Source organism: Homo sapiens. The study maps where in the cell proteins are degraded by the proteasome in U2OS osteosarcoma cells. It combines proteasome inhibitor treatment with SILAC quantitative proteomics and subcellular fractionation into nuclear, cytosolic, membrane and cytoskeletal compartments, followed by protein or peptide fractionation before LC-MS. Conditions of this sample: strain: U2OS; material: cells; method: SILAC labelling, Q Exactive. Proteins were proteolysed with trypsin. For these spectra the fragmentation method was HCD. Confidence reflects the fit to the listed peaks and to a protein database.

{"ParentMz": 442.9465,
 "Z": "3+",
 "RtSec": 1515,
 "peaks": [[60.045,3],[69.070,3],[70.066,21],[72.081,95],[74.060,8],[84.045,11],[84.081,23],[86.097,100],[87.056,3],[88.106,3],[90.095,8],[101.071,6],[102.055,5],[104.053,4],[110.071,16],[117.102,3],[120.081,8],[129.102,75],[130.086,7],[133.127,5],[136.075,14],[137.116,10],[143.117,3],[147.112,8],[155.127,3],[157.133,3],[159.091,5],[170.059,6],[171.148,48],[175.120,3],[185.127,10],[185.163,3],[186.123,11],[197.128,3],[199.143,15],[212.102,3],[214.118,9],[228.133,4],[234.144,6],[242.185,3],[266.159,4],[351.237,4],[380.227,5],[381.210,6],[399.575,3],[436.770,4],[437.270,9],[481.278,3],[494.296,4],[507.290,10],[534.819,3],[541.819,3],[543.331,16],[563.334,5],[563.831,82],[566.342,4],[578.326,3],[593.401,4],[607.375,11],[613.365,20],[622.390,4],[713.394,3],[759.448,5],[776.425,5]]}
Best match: LKNVIHKIFSK
How sure: very high, 99%
Molecular formula: C63H107N17O14 | Error: -0.5 ppm | Share of listed intensity explained: 56% | Cleavages seen: 9 of 10 | Organism: Homo sapiens | Measured neutral mass: 1325.818 Da | Order not fixed by the main ion series: N3-V4
Annotated peaks:
86.097: imm. L/I
72.081: imm. V
129.102: y1-H2O
84.081: imm. K-NH3
543.331: y9^2
110.071: imm. H
186.123: internal NV-CO
607.375: y10^2
214.118: internal NV
437.270: p-NH3^3
74.060: y1^2
147.112: y1
120.081: imm. F
130.086: y1-NH3
381.210: y3
234.144: y2
759.448: y6
380.227: y6^2
622.390: y5
436.770: y7^2
494.296: y4
266.159: internal HK
242.185: b2
87.056: imm. N
534.819: y9-NH3^2
60.045: imm. S